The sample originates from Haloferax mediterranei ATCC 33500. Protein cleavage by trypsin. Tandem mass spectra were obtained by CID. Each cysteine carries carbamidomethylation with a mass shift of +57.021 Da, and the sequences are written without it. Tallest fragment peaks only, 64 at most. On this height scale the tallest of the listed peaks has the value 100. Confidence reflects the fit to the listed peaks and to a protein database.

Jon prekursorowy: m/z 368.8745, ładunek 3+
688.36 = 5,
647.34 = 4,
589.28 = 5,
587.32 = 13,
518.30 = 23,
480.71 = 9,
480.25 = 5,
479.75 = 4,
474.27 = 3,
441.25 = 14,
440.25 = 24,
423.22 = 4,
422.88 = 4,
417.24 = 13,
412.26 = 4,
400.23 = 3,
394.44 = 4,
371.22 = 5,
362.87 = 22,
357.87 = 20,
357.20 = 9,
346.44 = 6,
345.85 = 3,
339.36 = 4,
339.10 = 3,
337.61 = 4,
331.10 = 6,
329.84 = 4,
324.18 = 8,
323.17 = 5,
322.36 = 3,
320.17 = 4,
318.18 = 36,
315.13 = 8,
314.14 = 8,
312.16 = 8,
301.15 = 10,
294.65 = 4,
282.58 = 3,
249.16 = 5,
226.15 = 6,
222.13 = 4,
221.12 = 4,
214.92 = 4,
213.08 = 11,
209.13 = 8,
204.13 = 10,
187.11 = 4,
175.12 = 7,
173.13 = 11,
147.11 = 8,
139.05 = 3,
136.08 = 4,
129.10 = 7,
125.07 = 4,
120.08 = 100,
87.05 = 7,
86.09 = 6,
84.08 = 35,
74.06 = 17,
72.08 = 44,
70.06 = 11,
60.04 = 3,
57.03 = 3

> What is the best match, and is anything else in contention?
KPDVFTVNGK
Match confidence: 99%

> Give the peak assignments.
120.08	Imm-F
72.08	Imm-V
318.18	y3
84.08	Imm-K-NH3
440.25	b4
518.30	y5
362.87	p-H2O(3+)
74.06	y1(2+)
587.32	b5
417.24	y4
70.06	Imm-P
213.08	internal PD
204.13	y2
301.15	y3-NH3
147.11	y1
324.18	y6-H2O(2+)
312.16	internal PDV
209.13	y4(2+)
87.05	Imm-N
129.10	y1-H2O
323.17	b3-H2O
688.36	b6
480.25	y9-NH3(2+)
187.11	y2-NH3
479.75	b9(2+)

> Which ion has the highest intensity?
For m/z 120.08, the assignment is Imm-F: the immonium ion of phenylalanine.

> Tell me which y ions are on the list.
y1, y2, y3, y4 and y5.

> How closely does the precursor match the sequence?
Taking 368.8731 as the calculated m/z, the error equals +3.8 ppm.